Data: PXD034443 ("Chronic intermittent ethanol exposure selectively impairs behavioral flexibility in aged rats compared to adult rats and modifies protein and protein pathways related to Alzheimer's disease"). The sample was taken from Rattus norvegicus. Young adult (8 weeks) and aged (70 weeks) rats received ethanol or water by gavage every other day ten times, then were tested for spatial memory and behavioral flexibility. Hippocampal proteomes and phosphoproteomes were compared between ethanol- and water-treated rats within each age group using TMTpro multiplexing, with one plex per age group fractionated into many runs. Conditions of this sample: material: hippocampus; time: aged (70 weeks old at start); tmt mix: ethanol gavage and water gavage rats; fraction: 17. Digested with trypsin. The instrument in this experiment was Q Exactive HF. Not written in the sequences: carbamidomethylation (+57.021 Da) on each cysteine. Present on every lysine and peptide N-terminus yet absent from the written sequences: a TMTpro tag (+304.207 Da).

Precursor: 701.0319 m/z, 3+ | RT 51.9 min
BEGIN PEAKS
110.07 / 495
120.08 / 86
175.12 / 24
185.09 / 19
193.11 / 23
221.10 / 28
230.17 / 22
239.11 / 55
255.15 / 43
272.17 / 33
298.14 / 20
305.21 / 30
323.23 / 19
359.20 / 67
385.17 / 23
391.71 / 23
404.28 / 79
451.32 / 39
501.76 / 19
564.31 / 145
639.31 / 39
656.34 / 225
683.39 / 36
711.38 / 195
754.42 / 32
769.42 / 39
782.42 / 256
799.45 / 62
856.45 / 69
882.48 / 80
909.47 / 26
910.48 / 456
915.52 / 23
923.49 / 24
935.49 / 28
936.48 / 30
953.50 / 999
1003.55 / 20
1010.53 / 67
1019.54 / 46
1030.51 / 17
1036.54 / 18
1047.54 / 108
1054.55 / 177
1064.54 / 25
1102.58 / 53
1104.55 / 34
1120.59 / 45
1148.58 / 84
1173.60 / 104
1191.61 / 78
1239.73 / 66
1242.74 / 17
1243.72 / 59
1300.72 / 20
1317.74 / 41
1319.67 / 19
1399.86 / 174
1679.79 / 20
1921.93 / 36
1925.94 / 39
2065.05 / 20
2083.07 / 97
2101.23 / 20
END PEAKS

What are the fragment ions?
175.12 = y_1 +R | 272.17 = y_2 +P | 359.20 = y_3 +S | 656.34 = y_6 +PAE | 769.42 = y_7 +L | 856.45 = y_8 +S | 953.50 = y_9 +P | 1054.55 = y_10 +T | 1191.61 = y_11 +H | 1319.67 = y_12 +Q | 404.28 = b_1 +V | 564.31 = b_2 +C | 711.38 = b_3 +F | 782.42 = b_4 +A | 910.48 = b_5 +Q | 1047.54 = b_6 +H | 1148.58 = b_7 +T | 255.15 = y_2-17 | 639.31 = y_6-17 | 935.49 = y_9-18 | 936.48 = y_9-17 | 1036.54 = y_10-18 | 1173.60 = y_11-18 | 1679.79 = y_15-18 | 1030.51 = b_6-17 | 683.39 = a_3 | 754.42 = a_4 | 882.48 = a_5 | 1019.54 = a_6 | 1120.59 = a_7 | 185.09 = internal PS | 221.10 = internal HT-18 | 239.11 = internal HT | 298.14 = internal PAE | 385.17 = internal PAES | 110.07 = imm(H) | 120.08 = imm(F) | 305.21 = cleaved tag

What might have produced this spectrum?
VCFAQHTPSLPAESPR - very high

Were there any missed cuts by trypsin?
Missed cleavages: none.

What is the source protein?
H(+)/Cl(-) exchange transporter 3 (Clcn3, P51792), residues 732 to 747.